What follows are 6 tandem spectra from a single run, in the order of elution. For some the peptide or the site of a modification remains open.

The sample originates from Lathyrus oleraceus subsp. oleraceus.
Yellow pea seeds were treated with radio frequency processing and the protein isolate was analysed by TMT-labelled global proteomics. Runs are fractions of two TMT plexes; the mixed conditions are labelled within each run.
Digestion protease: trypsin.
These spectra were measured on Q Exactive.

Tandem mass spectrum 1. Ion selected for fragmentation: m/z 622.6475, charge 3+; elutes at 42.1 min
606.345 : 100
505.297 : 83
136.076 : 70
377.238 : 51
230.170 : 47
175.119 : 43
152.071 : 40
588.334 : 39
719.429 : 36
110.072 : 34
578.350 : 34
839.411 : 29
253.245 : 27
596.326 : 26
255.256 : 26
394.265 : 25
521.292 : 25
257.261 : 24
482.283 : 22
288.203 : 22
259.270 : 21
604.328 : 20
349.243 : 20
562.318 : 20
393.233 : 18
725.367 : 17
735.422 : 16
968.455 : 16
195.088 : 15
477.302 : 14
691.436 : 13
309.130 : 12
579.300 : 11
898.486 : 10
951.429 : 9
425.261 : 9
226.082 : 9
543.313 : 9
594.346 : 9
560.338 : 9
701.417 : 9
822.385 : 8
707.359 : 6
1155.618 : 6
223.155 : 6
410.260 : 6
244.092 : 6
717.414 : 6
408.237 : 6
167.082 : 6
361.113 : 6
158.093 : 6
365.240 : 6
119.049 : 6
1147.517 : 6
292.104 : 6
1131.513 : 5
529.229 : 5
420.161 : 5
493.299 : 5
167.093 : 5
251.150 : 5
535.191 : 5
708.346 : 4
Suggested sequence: unassigned
Neutral mass: 1864.921 Da

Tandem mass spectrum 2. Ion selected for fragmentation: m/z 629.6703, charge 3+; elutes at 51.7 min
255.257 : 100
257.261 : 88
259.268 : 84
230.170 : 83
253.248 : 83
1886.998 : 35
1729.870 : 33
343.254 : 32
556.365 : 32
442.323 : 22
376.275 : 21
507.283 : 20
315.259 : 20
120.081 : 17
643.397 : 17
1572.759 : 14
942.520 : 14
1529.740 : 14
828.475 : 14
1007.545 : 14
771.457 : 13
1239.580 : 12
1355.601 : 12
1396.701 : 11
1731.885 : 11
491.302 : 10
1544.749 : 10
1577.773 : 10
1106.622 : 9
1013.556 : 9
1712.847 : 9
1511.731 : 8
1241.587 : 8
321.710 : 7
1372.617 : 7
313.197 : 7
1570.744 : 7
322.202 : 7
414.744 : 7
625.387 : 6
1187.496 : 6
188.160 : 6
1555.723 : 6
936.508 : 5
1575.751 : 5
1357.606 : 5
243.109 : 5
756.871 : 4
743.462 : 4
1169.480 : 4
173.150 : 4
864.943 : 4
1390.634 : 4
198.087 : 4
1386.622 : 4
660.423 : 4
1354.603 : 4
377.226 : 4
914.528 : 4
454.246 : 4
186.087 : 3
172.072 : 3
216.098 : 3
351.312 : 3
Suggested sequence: [TMT6plex]-IVNSQGNAVFDDK[TMT6plex] plus a sodium ion in place of a proton (+21.982 Da), site not determined 0.90
Source protein: Cupin type-1 domain-containing protein (KIW84_061704, A0A9D4W4Y0); Neutral mass: 1885.989 Da
Fragment assignments: 376.275 y1 | 491.302 y2 | 1544.749 y12 | 343.254 b1 | 442.323 b2 | 556.365 b3 | 643.397 b4 | 771.457 b5 | 828.475 b6 | 942.520 b7 | 1013.556 b8 | 1396.701 b11 | 1511.731 b12 | 625.387 b4-H2O | 315.259 a1 | 743.462 a5 | 914.528 a7 | 1886.998 p | 243.109 int(GNA) | 120.081 imm(F) | 230.170 intact tag

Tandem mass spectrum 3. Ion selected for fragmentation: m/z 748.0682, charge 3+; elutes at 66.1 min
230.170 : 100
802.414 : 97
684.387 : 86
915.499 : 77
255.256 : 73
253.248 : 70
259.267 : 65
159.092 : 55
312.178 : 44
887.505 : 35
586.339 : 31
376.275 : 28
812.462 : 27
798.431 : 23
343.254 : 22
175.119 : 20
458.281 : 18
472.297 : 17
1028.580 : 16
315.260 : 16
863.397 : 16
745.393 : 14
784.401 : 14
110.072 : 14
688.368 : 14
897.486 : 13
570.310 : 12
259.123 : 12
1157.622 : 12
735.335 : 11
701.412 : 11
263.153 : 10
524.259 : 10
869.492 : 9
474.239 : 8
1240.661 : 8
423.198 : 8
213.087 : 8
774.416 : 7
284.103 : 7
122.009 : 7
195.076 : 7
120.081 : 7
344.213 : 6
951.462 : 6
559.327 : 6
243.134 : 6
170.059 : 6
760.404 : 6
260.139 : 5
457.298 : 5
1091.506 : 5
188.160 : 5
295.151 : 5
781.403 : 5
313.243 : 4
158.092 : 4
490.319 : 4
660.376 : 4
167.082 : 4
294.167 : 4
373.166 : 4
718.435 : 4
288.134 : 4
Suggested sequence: [TMT6plex]-IESEGGLIETWNPN[Ammonia-loss]NK[TMT6plex] 0.70
Neutral mass: 2241.183 Da
Fragment assignments: 376.275 y1 | 490.319 y2 | 294.167 y3++ | 684.387 y4 | 798.431 y5 | 343.254 b1 | 472.297 b2 | 559.327 b3 | 688.368 b4 | 745.393 b5 | 802.414 b6 | 915.499 b7 | 1028.580 b8 | 1157.622 b9 | 570.310 y3-NH3 | 781.403 y5-NH3 | 784.401 b6-H2O | 897.486 b7-H2O | 1240.661 b10-H2O | 315.260 a1 | 660.376 a4 | 774.416 a6 | 887.505 a7 | 167.082 int(PN[Ammonia-loss]-CO) | 195.076 int(PN[Ammonia-loss]) | 243.134 int(IE) | 260.139 int(TW-CO) | 288.134 int(TW) | 159.092 imm(W) | 230.170 intact tag

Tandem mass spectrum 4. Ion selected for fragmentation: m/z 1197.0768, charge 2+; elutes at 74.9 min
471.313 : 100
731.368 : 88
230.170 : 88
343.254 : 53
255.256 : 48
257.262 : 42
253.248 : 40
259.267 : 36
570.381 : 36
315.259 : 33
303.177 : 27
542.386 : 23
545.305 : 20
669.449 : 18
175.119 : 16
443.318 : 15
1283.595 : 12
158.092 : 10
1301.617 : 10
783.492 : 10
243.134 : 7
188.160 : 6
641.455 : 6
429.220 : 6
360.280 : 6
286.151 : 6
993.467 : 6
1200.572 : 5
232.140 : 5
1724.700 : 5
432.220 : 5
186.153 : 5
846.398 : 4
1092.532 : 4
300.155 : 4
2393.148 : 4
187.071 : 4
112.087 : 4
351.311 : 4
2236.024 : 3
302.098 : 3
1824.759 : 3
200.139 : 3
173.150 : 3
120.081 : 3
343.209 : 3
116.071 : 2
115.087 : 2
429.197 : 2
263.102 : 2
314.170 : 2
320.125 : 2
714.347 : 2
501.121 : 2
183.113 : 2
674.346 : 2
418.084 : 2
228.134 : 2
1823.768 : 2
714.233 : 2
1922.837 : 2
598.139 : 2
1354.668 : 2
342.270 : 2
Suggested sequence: [+229.1629]-LQVVNC[+45.9877]N[-17.0265]GNTVFDGELEAGR 0.20; else [+229.1629]-LQVVNC[+45.9877]NGN[-17.0265]TVFDGELEAGR 0.20
The site of the modification is ambiguous.
Neutral mass: 2392.139 Da
Fragment assignments, assuming the first: 175.119 y1 | 232.140 y2 | 303.177 y3 | 432.220 y4 | 545.305 y5 | 674.346 y6 | 731.368 y7 | 846.398 y8 | 993.467 y9 | 1092.532 y10 | 1724.700 y16 | 1823.768 y17 | 1922.837 y18 | 343.254 b1 | 471.313 b2 | 570.381 b3 | 669.449 b4 | 783.492 b5 | 1200.572 b9 | 1301.617 b10 | 158.092 y1-NH3 | 286.151 y3-NH3 | 714.347 y7-NH3 | 1283.595 b10-H2O | 315.259 a1 | 443.318 a2 | 542.386 a3 | 641.455 a4 | 2393.148 p | 187.071 int(GE) | 200.139 int(QV-CO) | 228.134 int(QV) | 243.134 int(EL) | 263.102 int(FD) | 300.155 int(GEL) | 302.098 int(DGE) | 314.170 int(LEA) | 320.125 int(FDG) | 418.084 int(NC[+45.9877]N[-17.0265]G) | 429.197 int(GELE) | 112.087 imm(R-NH3) | 120.081 imm(F) | 230.170 intact tag | 1824.759 y17 M+1

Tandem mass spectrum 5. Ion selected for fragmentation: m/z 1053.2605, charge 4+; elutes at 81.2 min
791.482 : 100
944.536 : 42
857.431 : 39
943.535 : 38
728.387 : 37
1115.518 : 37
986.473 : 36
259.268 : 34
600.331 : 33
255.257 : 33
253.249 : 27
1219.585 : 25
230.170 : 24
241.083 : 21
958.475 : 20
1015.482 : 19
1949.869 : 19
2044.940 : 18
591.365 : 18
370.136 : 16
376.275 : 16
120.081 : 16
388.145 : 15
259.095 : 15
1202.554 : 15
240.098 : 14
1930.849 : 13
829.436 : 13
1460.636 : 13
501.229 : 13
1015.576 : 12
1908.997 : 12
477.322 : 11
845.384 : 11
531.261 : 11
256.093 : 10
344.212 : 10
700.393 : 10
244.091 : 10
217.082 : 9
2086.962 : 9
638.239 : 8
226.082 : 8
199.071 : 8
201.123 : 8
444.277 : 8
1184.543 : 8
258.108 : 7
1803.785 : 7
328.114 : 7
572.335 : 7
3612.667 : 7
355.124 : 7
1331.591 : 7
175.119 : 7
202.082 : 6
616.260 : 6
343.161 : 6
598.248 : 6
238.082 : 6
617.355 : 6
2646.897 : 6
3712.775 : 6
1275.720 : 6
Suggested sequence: [TMT6plex]-GGQQQEEESEEQNEGNSVLSGFNVEFLAH[Oxidation]SLNTK[TMT6plex] 0.90
Neutral mass: 4209.013 Da
Fragment assignments: 376.275 y1 | 477.322 y2 | 591.365 y3 | 791.482 y5 | 944.536 y6 | 1015.576 y7 | 1275.720 y9 | 1908.997 y15 | 344.212 b2 | 600.331 b4 | 728.387 b5 | 857.431 b6 | 986.473 b7 | 1115.518 b8 | 1202.554 b9 | 1331.591 b10 | 1460.636 b11 | 1184.543 b9-H2O | 444.277 a3 | 572.335 a4 | 700.393 a5 | 829.436 a6 | 958.475 a7 | 199.071 int(ES-H2O) | 201.123 int(LS) | 202.082 int(NS) | 217.082 int(ES) | 226.082 int(NE-H2O) | 240.098 int(QE-H2O) | 244.091 int(NE) | 258.108 int(QE) | 343.161 int(NVE) | 388.145 int(EGNS) | 120.081 imm(F) | 230.170 intact tag

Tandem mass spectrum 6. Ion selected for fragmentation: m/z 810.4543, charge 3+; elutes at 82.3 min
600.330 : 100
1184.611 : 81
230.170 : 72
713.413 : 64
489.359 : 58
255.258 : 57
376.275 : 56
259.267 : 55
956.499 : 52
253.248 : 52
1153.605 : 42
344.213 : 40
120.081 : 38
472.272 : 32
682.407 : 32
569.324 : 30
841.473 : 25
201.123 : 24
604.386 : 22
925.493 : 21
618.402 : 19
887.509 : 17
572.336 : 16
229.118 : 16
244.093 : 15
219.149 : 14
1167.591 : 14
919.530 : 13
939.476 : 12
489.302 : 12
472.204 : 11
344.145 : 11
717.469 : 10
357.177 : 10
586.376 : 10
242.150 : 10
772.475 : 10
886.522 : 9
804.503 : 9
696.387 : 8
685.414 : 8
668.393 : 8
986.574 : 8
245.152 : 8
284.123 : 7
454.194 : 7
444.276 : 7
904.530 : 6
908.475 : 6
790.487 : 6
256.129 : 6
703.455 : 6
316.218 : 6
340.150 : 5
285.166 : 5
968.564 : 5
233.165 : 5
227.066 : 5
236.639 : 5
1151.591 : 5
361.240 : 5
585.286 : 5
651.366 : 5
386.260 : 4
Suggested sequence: no peptide assigned
Neutral mass: 2428.341 Da